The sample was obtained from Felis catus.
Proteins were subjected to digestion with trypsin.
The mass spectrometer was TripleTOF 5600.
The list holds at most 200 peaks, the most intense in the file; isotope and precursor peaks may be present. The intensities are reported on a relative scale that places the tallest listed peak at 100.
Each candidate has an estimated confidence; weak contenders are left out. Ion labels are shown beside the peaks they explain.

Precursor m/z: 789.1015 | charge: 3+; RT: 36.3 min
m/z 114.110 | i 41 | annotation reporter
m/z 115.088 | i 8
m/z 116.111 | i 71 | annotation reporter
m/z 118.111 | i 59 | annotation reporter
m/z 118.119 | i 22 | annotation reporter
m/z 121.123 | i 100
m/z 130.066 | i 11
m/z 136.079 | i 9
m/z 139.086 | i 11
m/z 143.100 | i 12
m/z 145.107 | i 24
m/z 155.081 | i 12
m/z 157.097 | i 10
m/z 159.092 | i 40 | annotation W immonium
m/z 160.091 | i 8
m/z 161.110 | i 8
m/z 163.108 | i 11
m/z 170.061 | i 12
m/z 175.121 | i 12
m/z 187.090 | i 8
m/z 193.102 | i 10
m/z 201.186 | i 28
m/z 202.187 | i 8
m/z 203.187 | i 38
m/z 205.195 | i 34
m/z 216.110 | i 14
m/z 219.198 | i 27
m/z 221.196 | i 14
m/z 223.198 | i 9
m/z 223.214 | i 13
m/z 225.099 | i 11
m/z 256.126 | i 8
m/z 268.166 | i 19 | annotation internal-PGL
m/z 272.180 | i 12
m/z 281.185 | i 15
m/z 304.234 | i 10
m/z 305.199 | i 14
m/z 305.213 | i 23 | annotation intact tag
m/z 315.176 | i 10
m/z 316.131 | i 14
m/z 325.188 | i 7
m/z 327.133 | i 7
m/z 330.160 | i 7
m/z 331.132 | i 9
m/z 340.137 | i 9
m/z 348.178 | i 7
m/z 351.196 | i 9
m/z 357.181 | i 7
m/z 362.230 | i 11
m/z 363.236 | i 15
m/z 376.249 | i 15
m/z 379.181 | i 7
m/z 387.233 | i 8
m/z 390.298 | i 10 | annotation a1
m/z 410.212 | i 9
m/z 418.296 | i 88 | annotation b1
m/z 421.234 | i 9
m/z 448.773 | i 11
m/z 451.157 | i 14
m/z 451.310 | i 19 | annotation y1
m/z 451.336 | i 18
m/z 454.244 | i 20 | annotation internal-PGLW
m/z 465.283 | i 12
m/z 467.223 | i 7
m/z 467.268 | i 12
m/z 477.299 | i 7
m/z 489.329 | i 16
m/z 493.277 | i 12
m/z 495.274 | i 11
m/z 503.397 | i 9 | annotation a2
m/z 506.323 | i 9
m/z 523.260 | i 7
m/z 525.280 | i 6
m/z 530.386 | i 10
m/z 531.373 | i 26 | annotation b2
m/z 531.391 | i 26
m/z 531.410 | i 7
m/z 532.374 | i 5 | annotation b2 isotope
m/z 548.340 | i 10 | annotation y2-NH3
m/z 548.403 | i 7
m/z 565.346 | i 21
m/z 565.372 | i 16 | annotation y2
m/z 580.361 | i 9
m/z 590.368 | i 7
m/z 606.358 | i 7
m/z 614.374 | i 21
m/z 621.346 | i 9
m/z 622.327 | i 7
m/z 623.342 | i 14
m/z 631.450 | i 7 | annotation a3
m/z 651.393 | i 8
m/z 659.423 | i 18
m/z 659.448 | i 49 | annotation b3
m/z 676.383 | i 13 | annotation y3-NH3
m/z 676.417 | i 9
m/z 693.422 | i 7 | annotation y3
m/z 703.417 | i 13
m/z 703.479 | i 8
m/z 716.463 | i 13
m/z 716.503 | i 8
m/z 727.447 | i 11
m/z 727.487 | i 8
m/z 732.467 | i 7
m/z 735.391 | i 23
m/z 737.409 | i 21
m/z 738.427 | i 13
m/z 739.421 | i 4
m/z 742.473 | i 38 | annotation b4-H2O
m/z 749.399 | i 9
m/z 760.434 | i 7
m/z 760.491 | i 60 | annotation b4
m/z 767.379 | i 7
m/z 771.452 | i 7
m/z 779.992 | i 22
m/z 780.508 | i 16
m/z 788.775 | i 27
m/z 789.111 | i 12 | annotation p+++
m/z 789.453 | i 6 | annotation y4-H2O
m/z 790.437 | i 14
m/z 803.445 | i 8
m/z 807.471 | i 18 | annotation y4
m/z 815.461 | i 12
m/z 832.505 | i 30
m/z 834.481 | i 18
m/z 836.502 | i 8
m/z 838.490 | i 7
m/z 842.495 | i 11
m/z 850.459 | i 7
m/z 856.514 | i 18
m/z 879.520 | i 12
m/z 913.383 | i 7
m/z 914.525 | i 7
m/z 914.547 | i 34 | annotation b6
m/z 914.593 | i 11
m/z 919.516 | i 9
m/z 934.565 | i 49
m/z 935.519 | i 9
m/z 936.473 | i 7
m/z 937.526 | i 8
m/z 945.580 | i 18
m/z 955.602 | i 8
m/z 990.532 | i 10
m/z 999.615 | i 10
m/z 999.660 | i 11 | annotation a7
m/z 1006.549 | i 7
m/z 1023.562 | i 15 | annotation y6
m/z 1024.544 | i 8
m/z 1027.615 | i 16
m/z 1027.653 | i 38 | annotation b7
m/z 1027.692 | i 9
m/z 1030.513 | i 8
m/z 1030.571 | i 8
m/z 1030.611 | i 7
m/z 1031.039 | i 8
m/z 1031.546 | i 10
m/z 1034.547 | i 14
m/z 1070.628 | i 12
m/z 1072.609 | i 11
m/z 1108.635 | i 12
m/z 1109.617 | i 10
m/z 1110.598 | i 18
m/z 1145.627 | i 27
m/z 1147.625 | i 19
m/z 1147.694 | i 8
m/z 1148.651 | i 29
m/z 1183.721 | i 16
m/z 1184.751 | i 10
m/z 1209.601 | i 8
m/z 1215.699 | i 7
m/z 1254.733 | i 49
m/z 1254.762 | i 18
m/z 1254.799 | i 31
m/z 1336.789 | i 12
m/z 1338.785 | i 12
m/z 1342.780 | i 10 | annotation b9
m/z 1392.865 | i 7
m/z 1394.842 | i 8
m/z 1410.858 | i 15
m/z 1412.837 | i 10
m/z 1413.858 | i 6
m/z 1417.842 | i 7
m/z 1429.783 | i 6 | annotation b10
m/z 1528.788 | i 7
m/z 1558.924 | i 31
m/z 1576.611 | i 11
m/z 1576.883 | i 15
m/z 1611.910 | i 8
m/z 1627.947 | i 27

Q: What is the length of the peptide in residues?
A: 15 residues.

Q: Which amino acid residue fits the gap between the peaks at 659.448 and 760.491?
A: The residue mass of threonine (T) is 101.048, which matches the gap of 101.043.

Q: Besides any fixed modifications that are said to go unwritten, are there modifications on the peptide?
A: Yes, it carries an iTRAQ 8-plex tag on the N-terminus and an iTRAQ 8-plex tag on K15.

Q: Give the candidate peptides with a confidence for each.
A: [+304.2054]-IIQTPGLWESENQNK[+304.2054] (confidence 99%)

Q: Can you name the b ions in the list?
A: b1, b2, b3, b4, b6, b7, b9 and b10.